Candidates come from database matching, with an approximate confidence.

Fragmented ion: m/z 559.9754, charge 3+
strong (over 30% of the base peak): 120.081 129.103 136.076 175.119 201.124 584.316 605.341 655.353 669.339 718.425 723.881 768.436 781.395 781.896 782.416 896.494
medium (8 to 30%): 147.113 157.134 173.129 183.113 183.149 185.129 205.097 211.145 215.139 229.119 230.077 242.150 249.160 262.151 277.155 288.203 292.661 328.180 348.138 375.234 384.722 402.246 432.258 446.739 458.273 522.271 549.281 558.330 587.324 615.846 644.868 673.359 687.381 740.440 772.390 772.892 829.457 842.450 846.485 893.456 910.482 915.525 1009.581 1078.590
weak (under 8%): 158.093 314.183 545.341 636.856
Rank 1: ARLNEALQLFM[Oxidation]LSR (prob. 99%)
Modified residues: oxidation on M11
Chemical formula: C73H124N22O21S
Mass error: +0.7 ppm
Backbone bonds with an ion: 9 of 13
What each peak is:
  120.08 imm F
  158.09 y1-NH3
  175.12 y1
  262.15 y2
  292.66 b5^2
  328.18 b6^2
  375.23 y3
  384.72 b7^2
  446.74 y7-H2O^2
  458.27 y4-CH4SO
  522.27 y4
  584.32 b5
  605.34 y5-CH4SO
  655.35 b6
  669.34 y5
  718.43 y6-CH4SO
  740.44 a7
  768.44 b7
  782.42 y6
  846.49 y7-CH4SO
  893.46 y7-NH3
  896.49 b8
  910.48 y7
  1009.58 b9

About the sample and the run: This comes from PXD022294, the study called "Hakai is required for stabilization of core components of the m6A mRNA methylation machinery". Sample: Drosophila melanogaster. Sample conditions: strain: S2R+; material: cells; genotype: control knockdown (lacZ dsRNA). Digestion of the proteins employed trypsin. For these measurements the instrument was Q Exactive Plus and fragmentation was done by HCD.